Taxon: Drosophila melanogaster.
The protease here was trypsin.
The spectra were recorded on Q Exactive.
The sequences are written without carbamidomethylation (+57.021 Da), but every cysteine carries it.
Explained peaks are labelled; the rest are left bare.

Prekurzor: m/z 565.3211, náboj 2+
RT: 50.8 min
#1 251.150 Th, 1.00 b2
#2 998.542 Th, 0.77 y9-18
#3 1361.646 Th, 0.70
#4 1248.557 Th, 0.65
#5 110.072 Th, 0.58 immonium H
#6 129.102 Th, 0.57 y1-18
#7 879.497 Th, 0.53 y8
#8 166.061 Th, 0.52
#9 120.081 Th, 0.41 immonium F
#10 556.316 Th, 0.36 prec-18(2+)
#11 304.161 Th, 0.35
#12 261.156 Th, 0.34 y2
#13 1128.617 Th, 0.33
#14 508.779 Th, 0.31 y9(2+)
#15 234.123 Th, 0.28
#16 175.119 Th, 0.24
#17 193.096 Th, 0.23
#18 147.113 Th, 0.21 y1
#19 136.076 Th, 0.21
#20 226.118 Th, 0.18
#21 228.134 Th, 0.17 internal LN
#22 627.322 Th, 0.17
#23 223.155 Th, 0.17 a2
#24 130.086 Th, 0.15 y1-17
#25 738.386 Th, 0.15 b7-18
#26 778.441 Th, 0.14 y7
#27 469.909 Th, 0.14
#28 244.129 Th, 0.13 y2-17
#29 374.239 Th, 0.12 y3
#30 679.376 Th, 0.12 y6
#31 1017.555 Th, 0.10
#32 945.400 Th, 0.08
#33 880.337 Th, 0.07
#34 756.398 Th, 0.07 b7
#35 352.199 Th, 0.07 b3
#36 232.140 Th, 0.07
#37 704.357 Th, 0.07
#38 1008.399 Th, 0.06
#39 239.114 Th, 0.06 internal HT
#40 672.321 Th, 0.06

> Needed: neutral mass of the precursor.
1128.628 Da = 2 × (m/z − 1.00728).

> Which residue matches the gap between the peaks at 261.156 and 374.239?
The observed gap, 113.083, agrees with the residue mass of leucine or isoleucine (L/I), 113.084.

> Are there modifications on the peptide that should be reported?
The answer is no.

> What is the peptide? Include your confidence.
IHTVSFALNK
Confidence: 0.99